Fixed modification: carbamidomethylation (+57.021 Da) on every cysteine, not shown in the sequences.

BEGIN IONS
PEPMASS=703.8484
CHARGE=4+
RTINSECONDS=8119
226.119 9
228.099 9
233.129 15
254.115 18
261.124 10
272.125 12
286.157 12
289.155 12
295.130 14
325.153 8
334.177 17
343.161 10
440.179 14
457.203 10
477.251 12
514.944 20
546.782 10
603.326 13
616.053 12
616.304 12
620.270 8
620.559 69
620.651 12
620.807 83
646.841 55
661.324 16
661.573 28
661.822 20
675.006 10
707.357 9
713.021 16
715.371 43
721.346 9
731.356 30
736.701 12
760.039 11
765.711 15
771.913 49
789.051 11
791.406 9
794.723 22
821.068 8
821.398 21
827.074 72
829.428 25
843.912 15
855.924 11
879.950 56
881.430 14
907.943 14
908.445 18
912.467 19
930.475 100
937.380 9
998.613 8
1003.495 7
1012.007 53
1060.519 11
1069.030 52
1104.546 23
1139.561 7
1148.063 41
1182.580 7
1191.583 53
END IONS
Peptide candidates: {"GIYPSSANYTTDLHSLGQYVQEGRR": 0.99}
Calculated monoisotopic mass: 2811.3576 Da
Matched intensity: 78%
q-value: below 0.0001
Source protein: Glucose-6-phosphate isomerase (pgi, P64194)
Position in protein: 293-317
Observed mass: 2811.364 Da
Residues whose order the peaks leave open: G1-I2, G17-R25
Annotated peaks:
mz,ion
930.48,y16²⁺
620.81,y22⁴⁺ isotope
827.07,y22³⁺
620.56,y22⁴⁺
879.95,y15²⁺
646.84,y11²⁺
1191.58,y21²⁺
1012.01,y17²⁺
1069.03,y18²⁺
771.91,y13²⁺
715.37,y12²⁺
1148.06,y20²⁺
661.57,y23⁴⁺ isotope
829.43,y14²⁺
1104.55,y19²⁺
794.72,y21³⁺
514.94,y13³⁺
661.82,y23⁴⁺ 2nd isotope
254.12,internal PSS-H2O
334.18,b3
661.32,y23⁴⁺
713.02,y18³⁺
765.71,y20³⁺
233.13,internal YP-CO
881.43,y23³⁺
603.33,y10²⁺
477.25,y12³⁺
620.65,y16³⁺
736.70,y19³⁺
272.13,internal PSS
1060.52,y18-NH3²⁺
343.16,internal PSSA
675.01,y17³⁺
457.20,internal PSSAN
546.78,y9²⁺
261.12,internal YP
620.27,internal PSSANY
1182.58,y21-H2O²⁺
1003.50,y17-NH3²⁺

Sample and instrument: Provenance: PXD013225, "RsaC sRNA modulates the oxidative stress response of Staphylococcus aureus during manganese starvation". The sample material stems from Staphylococcus aureus. Cytoplasmic protein extracts from cells grown 6 h, trypsin digestion, label-free spectral count nanoLC-MS/MS (TripleTOF 5600 or Q Exactive), in triplicate. Sample details: material: cytoplasmic proteins; method: label-free nanoLC-MS/MS. Proteins were subjected to digestion with trypsin.